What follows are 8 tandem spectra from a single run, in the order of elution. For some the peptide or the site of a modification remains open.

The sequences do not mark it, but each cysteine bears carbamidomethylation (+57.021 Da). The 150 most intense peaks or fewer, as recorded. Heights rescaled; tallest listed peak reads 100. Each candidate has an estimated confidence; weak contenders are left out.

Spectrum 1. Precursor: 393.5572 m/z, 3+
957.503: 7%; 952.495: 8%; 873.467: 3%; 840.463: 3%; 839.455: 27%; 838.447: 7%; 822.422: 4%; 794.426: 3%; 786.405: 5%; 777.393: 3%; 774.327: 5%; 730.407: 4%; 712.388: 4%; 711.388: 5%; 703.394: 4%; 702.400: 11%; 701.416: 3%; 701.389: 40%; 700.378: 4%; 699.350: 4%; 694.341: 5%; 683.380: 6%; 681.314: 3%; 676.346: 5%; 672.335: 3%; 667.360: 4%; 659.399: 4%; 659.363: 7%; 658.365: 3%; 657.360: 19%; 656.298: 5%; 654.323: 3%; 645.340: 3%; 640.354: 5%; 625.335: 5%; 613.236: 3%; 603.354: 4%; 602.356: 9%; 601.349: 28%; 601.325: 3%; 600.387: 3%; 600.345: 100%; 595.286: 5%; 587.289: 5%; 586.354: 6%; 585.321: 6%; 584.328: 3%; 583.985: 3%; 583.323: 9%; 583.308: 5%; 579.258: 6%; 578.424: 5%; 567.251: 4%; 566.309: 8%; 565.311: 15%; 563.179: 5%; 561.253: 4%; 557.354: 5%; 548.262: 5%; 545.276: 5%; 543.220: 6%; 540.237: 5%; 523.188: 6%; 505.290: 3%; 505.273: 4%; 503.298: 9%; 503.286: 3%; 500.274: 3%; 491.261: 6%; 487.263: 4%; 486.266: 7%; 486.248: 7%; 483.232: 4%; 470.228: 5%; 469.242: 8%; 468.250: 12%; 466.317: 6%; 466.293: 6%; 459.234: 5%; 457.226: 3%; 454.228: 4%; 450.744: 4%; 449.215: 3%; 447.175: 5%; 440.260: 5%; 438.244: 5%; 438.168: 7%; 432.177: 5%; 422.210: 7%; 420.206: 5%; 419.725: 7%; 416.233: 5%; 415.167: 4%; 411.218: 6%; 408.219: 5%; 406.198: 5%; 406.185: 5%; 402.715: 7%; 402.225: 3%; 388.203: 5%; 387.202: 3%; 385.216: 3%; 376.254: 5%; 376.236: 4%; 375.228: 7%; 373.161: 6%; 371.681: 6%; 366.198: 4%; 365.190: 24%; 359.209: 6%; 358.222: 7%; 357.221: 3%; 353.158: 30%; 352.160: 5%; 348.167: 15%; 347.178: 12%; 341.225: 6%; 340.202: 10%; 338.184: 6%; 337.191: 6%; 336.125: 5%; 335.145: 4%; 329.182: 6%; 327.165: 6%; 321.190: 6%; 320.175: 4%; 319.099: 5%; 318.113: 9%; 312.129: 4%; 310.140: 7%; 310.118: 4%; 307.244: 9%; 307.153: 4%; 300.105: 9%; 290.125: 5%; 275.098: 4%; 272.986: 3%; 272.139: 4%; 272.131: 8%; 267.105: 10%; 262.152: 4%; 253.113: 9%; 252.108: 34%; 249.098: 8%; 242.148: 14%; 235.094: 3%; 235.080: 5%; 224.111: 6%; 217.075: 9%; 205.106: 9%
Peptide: IINHTPQLSR (0.99)
Matched intensity: 29%; Cleavages seen: 7 of 9
Annotated peaks: 262.152 is y2; 327.165 is internal-TPQ; 329.182 is internal-QLS; 341.225 is b3; 357.221 is y3-H2O; 365.190 is internal-INH; 375.228 is y3; 402.715 is b7^2+; 411.218 is y7-NH3^2+; 419.725 is y7^2+; 450.744 is b8-NH3^2+; 486.266 is y4-NH3; 503.298 is y4; 583.323 is y5-NH3; 584.328 is y5-NH3 M+1; 600.345 is y5; 601.349 is y5 M+1; 602.356 is y5 M+2; 659.363 is b6-NH3; 683.380 is y6-H2O; 701.389 is y6; 786.405 is b7-H2O; 838.447 is y7; 952.495 is y8

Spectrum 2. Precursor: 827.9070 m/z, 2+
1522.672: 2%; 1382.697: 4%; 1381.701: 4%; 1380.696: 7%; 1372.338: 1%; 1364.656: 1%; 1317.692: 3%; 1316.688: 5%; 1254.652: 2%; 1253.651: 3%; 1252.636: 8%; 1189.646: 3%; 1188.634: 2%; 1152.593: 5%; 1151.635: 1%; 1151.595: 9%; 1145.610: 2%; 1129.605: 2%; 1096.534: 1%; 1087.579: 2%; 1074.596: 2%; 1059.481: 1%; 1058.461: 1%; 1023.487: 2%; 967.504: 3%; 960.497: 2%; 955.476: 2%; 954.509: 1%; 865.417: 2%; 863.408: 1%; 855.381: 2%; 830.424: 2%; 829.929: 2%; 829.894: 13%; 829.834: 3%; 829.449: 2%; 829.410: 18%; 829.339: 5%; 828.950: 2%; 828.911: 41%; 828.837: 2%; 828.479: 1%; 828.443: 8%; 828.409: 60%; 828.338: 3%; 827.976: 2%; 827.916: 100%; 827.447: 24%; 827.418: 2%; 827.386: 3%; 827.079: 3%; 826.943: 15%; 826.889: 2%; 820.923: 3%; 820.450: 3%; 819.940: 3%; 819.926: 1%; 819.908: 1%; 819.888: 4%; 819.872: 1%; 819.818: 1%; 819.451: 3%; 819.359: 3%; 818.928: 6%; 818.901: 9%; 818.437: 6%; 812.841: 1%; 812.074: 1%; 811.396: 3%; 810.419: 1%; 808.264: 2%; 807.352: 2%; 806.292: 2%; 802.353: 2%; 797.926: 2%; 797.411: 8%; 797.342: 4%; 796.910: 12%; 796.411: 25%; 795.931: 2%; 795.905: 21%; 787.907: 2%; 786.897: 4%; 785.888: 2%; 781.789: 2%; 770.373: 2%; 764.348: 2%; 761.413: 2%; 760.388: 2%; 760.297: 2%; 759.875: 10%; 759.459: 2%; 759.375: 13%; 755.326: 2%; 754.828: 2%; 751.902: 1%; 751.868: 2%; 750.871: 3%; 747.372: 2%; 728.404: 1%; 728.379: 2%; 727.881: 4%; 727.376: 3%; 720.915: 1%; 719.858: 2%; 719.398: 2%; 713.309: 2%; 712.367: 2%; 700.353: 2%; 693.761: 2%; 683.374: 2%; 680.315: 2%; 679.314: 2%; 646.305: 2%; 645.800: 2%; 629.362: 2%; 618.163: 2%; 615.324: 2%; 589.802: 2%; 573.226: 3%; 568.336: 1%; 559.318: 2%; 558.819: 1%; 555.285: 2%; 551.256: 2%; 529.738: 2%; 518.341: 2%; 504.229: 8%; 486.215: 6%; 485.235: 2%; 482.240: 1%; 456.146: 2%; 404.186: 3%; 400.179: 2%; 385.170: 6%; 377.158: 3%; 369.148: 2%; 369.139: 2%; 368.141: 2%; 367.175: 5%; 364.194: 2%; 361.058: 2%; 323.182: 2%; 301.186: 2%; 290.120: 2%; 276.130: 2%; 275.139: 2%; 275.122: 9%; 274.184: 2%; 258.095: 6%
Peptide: HHQTPVYLGATAGM[+15.9949]R (0.99)
Matched intensity: 28%; Cleavages seen: 8 of 14
Annotated peaks: 275.122 is b2; 385.170 is b3-H2O; 486.215 is b4-H2O; 504.229 is b4; 551.256 is y5; 615.324 is y7-CH4SO; 679.314 is y7; 680.315 is y7 M+1; 700.353 is b6; 727.376 is y14-CH4SO^2+; 727.881 is y14-CH4SO^2+ M+1; 728.379 is y14-CH4SO^2+ M+2; 728.404 is y8-CH4SO; 750.871 is y14-NH3^2+; 759.375 is y14^2+; 759.875 is y14^2+ M+1; 795.905 is parent-CH4SO^2+; 796.411 is parent-CH4SO^2+ M+1; 796.910 is parent-CH4SO^2+ M+2; 797.411 is parent-CH4SO^2+ M+3; 818.901 is parent-H2O^2+; 863.408 is b7; 955.476 is y9; 1151.595 is y11; 1152.593 is y11 M+1; 1188.634 is y12-CH4SO; 1252.636 is y12; 1316.688 is y13-CH4SO; 1317.692 is y13-CH4SO M+1; 1380.696 is y13; 1381.701 is y13 M+1; 1382.697 is y13 M+2

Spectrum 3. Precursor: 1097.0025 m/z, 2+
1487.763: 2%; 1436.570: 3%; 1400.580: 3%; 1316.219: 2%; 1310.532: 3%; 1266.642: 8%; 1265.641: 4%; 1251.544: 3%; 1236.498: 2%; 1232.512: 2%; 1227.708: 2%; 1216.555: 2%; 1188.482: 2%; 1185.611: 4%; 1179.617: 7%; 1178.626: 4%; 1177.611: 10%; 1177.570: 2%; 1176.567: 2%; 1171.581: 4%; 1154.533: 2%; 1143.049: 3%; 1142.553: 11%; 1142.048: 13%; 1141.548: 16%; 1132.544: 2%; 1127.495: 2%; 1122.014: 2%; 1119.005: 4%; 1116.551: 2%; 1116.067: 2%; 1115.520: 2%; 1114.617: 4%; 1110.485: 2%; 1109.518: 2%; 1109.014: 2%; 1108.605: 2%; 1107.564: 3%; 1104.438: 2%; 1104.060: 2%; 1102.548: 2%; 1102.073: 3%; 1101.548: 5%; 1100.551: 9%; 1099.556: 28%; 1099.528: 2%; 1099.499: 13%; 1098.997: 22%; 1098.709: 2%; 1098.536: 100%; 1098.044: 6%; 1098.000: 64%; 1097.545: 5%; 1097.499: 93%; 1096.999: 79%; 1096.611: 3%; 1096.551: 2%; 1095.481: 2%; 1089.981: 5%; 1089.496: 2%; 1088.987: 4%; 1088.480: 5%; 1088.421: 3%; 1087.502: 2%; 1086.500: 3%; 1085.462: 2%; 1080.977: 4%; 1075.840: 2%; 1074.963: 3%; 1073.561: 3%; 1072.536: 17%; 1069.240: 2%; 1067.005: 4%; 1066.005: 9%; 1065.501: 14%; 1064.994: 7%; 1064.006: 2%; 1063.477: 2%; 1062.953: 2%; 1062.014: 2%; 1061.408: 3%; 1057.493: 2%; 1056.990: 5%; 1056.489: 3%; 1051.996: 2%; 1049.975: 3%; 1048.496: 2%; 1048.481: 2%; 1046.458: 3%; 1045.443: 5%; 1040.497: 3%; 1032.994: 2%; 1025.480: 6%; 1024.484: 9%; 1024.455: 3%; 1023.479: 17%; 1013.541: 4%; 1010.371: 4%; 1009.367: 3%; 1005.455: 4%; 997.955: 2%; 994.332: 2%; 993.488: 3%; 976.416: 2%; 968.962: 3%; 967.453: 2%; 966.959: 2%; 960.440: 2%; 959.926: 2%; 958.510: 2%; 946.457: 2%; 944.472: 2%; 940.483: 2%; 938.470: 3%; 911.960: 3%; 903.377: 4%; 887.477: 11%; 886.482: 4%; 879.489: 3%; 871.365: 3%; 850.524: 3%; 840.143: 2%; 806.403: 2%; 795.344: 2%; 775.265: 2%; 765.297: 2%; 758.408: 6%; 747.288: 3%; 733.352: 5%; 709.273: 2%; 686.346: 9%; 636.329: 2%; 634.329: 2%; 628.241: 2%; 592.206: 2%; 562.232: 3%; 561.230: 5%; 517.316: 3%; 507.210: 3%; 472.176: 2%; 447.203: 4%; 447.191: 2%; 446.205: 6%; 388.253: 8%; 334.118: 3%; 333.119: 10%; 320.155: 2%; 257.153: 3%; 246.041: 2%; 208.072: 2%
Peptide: NM[+15.9949]ALDM[+15.9949]GNEIDAQNQQIQK (0.99)
Matched intensity: 37%; Cleavages seen: 10 of 18
Annotated peaks: 333.119 is b3; 388.253 is y3; 446.205 is b4; 561.230 is b5; 562.232 is b5 M+1; 747.288 is b7-H2O; 758.408 is y6; 765.297 is b7; 886.482 is y7; 940.483 is y8-NH3; 1064.994 is parent-CH4SO^2+; 1065.501 is parent-CH4SO^2+ M+1; 1066.005 is parent-CH4SO^2+ M+2; 1072.536 is y9; 1088.480 is parent-NH3^2+; 1088.987 is parent-NH3^2+ M+1; 1089.496 is parent-NH3^2+ M+2; 1096.999 is parent^2+; 1097.499 is parent^2+ M+1; 1098.000 is parent^2+ M+2; 1104.438 is b10-NH3; 1185.611 is y10; 1236.498 is b11

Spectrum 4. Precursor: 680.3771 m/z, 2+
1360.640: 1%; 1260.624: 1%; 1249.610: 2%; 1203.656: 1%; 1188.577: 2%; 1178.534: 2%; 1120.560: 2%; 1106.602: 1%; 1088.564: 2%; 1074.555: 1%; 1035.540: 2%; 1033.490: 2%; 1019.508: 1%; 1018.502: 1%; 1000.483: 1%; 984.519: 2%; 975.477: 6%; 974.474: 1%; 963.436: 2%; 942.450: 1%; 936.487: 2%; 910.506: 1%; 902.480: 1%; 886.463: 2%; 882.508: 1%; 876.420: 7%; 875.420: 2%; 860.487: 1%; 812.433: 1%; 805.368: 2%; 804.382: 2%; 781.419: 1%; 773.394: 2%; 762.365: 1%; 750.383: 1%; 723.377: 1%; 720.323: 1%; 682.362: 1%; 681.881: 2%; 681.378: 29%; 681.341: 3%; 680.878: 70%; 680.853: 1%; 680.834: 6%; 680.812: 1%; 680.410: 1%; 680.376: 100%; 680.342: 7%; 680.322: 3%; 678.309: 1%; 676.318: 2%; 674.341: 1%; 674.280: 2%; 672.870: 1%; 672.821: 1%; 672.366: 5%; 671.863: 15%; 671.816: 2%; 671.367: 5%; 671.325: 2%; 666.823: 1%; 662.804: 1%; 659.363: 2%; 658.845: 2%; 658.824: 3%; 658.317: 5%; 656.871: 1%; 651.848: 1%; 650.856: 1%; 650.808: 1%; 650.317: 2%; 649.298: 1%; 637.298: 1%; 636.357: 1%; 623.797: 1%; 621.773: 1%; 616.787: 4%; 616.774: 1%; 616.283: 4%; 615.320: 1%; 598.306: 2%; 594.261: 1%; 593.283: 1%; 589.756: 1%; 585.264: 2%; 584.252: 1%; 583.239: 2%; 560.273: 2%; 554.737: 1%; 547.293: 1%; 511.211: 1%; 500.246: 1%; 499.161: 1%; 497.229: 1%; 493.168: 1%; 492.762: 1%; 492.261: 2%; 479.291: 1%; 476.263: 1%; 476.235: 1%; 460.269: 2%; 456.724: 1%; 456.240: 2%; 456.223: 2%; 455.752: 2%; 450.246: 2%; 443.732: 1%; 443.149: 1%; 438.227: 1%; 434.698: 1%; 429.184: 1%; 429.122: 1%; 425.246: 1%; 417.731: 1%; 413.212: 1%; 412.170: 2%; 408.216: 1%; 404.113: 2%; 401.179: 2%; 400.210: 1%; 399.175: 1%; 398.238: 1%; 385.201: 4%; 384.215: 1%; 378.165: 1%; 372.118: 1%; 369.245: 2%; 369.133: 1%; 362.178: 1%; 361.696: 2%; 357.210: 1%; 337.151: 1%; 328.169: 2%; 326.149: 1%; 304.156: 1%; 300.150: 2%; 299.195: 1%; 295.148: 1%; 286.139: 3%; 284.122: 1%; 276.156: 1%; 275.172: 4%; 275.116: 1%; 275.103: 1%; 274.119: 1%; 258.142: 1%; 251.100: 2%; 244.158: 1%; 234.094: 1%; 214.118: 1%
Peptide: RPAVSAASAVFAGR (0.90)
Matched intensity: 31%; Cleavages seen: 5 of 13
Annotated peaks: 361.696 is b8-H2O^2+; 450.246 is y4; 455.752 is b10^2+; 636.357 is b7-NH3; 671.367 is parent-H2O^2+; 671.863 is parent-NH3^2+; 672.366 is parent-NH3^2+ M+1; 672.870 is parent-NH3^2+ M+2; 680.376 is parent^2+; 723.377 is b8-NH3; 882.508 is a10; 910.506 is b10; 936.487 is y10; 1035.540 is y11; 1088.564 is y12-H2O; 1106.602 is y12; 1203.656 is y13

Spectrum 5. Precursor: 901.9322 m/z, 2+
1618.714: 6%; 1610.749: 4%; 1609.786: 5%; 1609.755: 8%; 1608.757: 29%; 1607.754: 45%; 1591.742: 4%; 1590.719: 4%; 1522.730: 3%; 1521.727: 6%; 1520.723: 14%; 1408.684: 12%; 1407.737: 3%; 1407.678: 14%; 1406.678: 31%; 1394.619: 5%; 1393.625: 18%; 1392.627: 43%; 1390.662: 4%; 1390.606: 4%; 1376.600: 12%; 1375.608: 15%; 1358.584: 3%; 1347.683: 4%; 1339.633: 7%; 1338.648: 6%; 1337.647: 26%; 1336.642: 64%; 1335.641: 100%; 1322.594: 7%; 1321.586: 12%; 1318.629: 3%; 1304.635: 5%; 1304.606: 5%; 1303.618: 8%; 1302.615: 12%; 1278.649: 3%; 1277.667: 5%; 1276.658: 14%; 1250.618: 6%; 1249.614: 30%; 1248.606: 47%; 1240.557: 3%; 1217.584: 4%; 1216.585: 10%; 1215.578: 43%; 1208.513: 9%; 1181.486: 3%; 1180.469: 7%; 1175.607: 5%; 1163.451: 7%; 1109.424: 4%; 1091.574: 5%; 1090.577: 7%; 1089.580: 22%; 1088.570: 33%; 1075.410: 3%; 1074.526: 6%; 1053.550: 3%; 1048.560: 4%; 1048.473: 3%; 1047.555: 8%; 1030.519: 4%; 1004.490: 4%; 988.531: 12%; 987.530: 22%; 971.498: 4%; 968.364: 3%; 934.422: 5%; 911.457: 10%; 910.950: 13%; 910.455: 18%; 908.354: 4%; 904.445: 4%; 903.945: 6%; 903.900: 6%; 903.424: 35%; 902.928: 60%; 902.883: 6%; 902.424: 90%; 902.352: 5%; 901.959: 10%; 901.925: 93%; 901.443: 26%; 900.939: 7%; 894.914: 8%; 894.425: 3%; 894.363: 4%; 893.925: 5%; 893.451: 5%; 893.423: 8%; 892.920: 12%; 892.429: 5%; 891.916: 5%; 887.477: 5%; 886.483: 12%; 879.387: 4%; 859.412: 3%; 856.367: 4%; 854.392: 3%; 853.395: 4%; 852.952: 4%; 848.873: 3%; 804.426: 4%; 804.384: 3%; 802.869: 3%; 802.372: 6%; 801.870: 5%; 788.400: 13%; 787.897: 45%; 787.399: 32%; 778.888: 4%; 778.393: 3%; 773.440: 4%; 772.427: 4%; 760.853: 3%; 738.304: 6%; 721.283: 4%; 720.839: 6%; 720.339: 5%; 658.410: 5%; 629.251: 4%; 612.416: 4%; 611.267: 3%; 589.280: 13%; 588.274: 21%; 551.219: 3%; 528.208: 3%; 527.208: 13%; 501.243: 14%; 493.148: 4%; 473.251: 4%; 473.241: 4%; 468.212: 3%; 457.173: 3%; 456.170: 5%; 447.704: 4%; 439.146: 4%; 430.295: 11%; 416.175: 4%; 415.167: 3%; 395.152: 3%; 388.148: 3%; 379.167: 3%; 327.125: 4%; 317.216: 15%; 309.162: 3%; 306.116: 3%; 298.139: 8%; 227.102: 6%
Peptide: DNPEATQQM[+15.9949]NDLIIGK (0.99)
Matched intensity: 30%; Cleavages seen: 9 of 15
Annotated peaks: 317.216 is y3; 327.125 is b3; 430.295 is y4; 439.146 is b4-NH3; 456.170 is b4; 457.173 is b4 M+1; 527.208 is b5; 528.208 is b5 M+1; 658.410 is y6; 738.304 is b7-H2O; 778.393 is y14-H2O^2+; 778.888 is y14-NH3^2+; 787.399 is y14^2+; 787.897 is y14^2+ M+1; 788.400 is y14^2+ M+2; 892.920 is parent-H2O^2+; 893.423 is parent-H2O^2+ M+1; 893.925 is parent-H2O^2+ M+2; 894.425 is parent-H2O^2+ M+3; 901.925 is parent^2+; 902.424 is parent^2+ M+1; 902.928 is parent^2+ M+2; 903.424 is parent^2+ M+3; 1030.519 is y9-NH3; 1047.555 is y9; 1048.560 is y9 M+1; 1175.607 is y10; 1276.658 is y11; 1277.667 is y11 M+1; 1347.683 is y12

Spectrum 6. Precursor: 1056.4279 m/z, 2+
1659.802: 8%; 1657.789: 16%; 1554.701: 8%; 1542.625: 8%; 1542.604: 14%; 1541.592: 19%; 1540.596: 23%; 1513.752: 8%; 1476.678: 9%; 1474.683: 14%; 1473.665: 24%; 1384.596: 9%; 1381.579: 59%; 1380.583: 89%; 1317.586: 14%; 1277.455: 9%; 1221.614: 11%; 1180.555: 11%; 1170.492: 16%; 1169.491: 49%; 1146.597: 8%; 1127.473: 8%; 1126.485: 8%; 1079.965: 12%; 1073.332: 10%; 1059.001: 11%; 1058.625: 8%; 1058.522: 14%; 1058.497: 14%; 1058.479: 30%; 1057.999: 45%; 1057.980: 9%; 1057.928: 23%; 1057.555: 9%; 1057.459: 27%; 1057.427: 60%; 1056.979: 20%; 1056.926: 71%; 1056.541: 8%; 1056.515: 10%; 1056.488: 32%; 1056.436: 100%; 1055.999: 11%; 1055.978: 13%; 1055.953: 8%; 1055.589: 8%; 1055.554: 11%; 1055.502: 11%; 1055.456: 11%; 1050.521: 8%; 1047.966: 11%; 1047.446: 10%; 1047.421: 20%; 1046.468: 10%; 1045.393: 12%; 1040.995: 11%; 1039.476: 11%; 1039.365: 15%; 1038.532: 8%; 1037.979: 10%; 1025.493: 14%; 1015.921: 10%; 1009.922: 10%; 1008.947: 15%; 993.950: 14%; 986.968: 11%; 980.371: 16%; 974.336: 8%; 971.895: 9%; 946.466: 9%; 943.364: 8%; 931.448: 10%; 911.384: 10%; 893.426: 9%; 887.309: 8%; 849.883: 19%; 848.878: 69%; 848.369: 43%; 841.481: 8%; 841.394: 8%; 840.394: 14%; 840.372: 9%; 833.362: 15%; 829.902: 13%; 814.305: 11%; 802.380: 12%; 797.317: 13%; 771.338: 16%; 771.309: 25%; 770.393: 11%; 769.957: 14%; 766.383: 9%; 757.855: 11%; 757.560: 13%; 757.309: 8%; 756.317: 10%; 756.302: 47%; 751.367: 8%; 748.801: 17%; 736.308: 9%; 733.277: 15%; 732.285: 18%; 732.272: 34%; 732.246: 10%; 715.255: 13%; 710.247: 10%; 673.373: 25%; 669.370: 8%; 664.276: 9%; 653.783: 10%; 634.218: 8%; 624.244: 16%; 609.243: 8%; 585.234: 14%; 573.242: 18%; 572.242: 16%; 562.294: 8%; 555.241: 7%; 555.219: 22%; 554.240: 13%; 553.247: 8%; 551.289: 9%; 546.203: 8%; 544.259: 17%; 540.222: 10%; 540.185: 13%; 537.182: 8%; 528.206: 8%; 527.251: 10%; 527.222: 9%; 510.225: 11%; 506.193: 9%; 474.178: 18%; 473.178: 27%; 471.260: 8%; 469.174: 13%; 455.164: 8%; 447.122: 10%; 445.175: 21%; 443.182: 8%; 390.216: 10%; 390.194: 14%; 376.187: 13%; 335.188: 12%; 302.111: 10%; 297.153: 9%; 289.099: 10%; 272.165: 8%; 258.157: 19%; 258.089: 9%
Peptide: NGDWVCPNPSCGNM[+15.9949]NFAR (0.60)
Annotated peaks: 455.164 is b4-H2O; 473.178 is b4; 528.206 is y9-NH3^2+; 554.240 is b5-H2O; 555.219 is b5-NH3; 555.241 is b5-H2O M+1; 572.242 is b5; 585.234 is y10^2+; 715.255 is b6-NH3; 732.272 is b6; 733.277 is b6 M+1; 943.364 is b8; 1047.421 is parent-H2O^2+; 1169.491 is y10; 1170.492 is y10 M+1; 1380.583 is y12; 1381.579 is y12 M+1; 1540.596 is y13; 1541.592 is y13 M+1; 1542.604 is y13 M+2

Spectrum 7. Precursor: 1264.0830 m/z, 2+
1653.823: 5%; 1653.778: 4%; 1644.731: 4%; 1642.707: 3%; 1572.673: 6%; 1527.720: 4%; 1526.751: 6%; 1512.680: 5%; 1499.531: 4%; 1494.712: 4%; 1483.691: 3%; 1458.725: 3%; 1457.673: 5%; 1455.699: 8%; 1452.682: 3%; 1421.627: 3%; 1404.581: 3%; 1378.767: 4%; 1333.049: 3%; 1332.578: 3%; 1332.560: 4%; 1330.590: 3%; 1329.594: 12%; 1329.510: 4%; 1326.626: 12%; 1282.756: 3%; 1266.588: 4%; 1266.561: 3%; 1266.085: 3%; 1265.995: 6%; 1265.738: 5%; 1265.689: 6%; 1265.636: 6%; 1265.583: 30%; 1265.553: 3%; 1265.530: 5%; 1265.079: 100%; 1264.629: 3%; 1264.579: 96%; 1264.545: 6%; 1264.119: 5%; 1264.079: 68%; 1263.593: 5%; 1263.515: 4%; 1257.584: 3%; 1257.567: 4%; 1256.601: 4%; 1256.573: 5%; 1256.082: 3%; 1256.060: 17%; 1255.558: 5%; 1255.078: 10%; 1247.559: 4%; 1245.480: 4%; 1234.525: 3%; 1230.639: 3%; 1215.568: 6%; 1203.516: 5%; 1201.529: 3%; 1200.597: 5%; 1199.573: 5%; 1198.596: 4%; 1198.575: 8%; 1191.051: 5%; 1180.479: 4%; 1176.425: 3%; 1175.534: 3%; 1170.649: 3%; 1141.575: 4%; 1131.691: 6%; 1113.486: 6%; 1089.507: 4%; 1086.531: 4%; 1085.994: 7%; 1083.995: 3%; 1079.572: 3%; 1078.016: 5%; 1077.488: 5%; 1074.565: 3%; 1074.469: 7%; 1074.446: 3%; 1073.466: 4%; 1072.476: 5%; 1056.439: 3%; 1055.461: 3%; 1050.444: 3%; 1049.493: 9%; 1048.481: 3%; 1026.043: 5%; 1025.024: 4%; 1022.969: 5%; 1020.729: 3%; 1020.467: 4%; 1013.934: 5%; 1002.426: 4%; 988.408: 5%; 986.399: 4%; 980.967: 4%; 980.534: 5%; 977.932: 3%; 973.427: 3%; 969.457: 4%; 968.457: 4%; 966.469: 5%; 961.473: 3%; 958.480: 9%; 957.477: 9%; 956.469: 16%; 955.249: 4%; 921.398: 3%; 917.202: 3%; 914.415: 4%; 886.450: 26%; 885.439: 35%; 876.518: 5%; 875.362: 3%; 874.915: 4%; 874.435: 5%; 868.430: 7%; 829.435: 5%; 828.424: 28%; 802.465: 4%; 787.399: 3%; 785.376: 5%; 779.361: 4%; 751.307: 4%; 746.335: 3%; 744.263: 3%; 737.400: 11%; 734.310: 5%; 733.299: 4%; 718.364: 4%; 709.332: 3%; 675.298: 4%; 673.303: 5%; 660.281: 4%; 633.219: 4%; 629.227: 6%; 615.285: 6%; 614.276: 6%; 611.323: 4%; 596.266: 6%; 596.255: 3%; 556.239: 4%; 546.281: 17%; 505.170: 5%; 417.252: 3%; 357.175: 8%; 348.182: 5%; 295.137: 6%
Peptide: DLQEQMEQAQQGGQAGPGQEELR (0.99)
Matched intensity: 52%; Cleavages seen: 13 of 22
Annotated peaks: 357.175 is b3; 417.252 is y3; 546.281 is y4; 596.266 is b5-H2O; 614.276 is b5; 828.424 is y7; 829.435 is y7 M+1; 868.430 is y8-NH3; 885.439 is y8; 886.450 is y8 M+1; 956.469 is y9; 957.477 is y9 M+1; 958.480 is y9 M+2; 1002.426 is b8; 1055.461 is b9-H2O; 1056.439 is b9-NH3; 1073.466 is b9; 1077.488 is y20-NH3^2+; 1085.994 is y20^2+; 1141.575 is y11; 1198.575 is y12; 1199.573 is y12 M+1; 1201.529 is b10; 1255.078 is parent-H2O^2+; 1255.558 is parent-NH3^2+; 1264.079 is parent^2+; 1264.579 is parent^2+ M+1; 1265.079 is parent^2+ M+2; 1265.583 is parent^2+ M+3; 1326.626 is y13; 1329.594 is b11; 1330.590 is b11 M+1; 1642.707 is b15; 1653.778 is y16

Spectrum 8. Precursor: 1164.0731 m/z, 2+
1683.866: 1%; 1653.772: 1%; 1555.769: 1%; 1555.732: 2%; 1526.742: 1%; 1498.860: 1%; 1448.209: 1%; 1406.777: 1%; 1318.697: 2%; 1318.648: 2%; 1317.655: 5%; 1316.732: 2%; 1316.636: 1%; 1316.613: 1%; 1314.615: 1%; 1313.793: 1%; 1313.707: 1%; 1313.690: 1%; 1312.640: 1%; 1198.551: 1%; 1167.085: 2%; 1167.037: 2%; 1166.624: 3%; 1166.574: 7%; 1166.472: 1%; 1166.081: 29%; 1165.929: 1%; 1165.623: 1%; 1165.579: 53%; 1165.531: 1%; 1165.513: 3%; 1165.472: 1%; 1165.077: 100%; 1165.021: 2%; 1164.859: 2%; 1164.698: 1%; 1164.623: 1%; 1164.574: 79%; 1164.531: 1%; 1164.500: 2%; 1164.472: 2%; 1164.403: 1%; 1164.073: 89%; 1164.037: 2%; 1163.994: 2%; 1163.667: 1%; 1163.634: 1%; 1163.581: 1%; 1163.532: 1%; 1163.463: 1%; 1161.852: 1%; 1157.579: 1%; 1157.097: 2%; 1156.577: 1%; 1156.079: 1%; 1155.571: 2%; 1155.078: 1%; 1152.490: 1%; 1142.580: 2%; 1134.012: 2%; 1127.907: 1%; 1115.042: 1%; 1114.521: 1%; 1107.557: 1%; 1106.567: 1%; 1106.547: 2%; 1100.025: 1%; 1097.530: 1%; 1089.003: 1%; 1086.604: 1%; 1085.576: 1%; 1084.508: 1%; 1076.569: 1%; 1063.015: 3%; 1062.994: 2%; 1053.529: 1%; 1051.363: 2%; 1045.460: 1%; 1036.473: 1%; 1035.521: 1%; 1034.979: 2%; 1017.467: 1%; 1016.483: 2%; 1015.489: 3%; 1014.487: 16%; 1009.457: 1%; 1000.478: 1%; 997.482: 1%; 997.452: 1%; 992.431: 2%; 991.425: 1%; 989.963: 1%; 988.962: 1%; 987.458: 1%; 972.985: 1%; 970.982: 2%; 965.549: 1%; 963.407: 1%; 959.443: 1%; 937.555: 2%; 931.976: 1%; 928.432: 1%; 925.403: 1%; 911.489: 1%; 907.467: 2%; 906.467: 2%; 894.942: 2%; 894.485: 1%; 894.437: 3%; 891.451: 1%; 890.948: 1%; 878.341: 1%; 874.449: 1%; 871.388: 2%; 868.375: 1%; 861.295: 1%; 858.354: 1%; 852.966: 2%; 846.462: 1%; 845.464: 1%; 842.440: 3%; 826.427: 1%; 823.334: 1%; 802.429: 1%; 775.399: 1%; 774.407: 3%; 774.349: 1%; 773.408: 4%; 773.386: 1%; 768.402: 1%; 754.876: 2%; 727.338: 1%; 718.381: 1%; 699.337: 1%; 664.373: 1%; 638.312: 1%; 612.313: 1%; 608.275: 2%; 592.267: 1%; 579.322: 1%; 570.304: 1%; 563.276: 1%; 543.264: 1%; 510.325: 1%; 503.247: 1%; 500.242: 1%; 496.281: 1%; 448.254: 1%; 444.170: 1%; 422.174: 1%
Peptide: AVDTEEGPKWEAGLAPETELGK (0.60)
Annotated peaks: 773.408 is y7; 774.407 is y7 M+1; 826.427 is y8-H2O; 906.467 is y17^2+; 970.982 is y18^2+; 997.452 is b19-NH3^2+; 1085.576 is y11; 1155.078 is parent-H2O^2+; 1155.571 is parent-H2O^2+ M+1; 1156.079 is parent-H2O^2+ M+2; 1156.577 is parent-H2O^2+ M+3; 1164.073 is parent^2+

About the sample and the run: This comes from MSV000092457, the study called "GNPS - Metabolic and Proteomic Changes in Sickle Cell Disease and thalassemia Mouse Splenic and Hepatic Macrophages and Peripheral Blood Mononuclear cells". In terms of species, the sample is from Mus musculus. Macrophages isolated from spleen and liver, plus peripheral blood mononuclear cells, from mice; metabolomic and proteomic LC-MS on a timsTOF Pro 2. Conditions of this sample: material: spleen macrophages; health: beta-thalassemia; genotype: Hbbth3/+ (heterozygous beta1/beta2 globin deletion). Proteolysis: trypsin. Instrument: timsTOF Pro 2.